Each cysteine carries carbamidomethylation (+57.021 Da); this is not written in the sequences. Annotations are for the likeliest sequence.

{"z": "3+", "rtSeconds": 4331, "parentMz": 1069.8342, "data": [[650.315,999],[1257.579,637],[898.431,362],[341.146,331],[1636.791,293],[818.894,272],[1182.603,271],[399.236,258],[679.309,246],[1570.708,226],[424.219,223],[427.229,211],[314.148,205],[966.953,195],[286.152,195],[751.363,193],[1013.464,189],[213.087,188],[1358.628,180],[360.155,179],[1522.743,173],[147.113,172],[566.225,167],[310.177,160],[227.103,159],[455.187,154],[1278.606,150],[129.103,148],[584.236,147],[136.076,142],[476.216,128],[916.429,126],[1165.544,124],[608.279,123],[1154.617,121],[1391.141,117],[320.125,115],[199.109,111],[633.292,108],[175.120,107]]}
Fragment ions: 147.113 -> y1 +K; 310.177 -> y2 +Y; 424.219 -> y3 +N; 650.315 -> y5 +PE; 751.363 -> y6 +T; 898.431 -> y7 +F; 1013.464 -> y8 +D; 1257.579 -> y10 +PF; 1358.628 -> y11 +T; 1570.708 -> y13 +PD; 314.148 -> b5; 427.229 -> b6 +L; 1182.603 -> b12; 1522.743 -> b15 +PEN; 1636.791 -> b16 +N; 818.894 -> b16(2+); 129.103 -> y1-H2O; 633.292 -> y5-NH3; 916.429 -> b18-NH3(2+); 966.953 -> b19-NH3(2+); 286.152 -> a5; 399.236 -> a6; 199.109 -> int(TP); 213.087 -> int(PD); 227.103 -> int(PE); 341.146 -> int(PEN); 360.155 -> int(PFD); 455.187 -> int(PENN); 136.076 -> immonium Y
Rank 1: GAGGALFVHRDTPENNPDTPFDFTPENYK via the M+1 peak
Estimated probability: 90%
Competing matches: -
PTMs: none
Theoretical neutral mass: 3205.4741 Da
Bonds covered: 14 of 28
Protein match: NADH dehydrogenase [ubiquinone] flavoprotein 2, mitochondrial (NDUFV2, P19404)
Position in protein: 33-61
Taxon: Homo sapiens

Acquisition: Taxon: Homo sapiens. Sample details: clinical group: histologically normal; time: fetal; material: liver; extract: basic reversed-phase peptide fractionation; method: basic reversed-phase fractionation, LTQ Orbitrap Elite; fraction: 08. Peptide fragmentation: HCD.